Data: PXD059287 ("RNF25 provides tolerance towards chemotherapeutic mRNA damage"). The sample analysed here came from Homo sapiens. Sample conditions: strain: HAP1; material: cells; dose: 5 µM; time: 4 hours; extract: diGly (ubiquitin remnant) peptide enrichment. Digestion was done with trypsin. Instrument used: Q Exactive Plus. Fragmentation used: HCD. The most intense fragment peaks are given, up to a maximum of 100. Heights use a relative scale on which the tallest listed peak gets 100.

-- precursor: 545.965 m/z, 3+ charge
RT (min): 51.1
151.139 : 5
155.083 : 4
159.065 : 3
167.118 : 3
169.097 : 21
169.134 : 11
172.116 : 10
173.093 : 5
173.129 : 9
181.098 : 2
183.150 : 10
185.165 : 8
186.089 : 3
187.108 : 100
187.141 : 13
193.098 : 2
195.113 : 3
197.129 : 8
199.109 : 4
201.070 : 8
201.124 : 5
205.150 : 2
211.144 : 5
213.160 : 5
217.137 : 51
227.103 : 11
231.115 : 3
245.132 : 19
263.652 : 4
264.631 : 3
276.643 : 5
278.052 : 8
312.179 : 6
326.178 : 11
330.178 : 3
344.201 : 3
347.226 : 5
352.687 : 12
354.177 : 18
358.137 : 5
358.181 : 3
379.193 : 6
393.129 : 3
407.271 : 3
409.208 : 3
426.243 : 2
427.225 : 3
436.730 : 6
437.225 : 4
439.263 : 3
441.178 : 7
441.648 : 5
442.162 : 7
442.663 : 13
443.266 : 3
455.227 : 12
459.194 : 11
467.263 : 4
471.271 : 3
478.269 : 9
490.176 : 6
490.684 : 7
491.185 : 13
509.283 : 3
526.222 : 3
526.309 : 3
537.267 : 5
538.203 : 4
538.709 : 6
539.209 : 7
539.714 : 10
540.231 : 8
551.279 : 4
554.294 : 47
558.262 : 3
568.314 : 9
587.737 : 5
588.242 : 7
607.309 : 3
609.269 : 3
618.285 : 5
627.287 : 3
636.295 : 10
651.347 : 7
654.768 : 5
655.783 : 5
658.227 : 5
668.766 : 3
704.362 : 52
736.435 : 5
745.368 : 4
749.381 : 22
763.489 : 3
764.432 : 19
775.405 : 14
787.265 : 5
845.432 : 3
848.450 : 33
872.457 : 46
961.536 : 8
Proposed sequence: DK(+114.04)PVPLPAPEMTVK (0.99)
Modified residues: a diglycine remnant of ubiquitin on K2 | Chemical formula: C73H122N18O22S | Intensity explained: 29% | Backbone bonds with an ion: 9 of 13 | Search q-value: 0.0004 | Protein's organism: Homo sapiens | Precursor neutral mass: 1634.873 Da
Annotated peaks: 326.178 is b5++, 330.178 is a2, 347.226 is y3, 352.687 is y6++, 427.225 is a3, 436.730 is y8++, 455.227 is b3, 459.194 is internal PEMT, 478.269 is y4, 537.267 is b4-NH3, 554.294 is b4, 558.262 is internal PEMTV, 607.309 is y5, 651.347 is b5, 704.362 is y6, 736.435 is a6, 764.432 is b6, 775.405 is y7, 872.457 is y8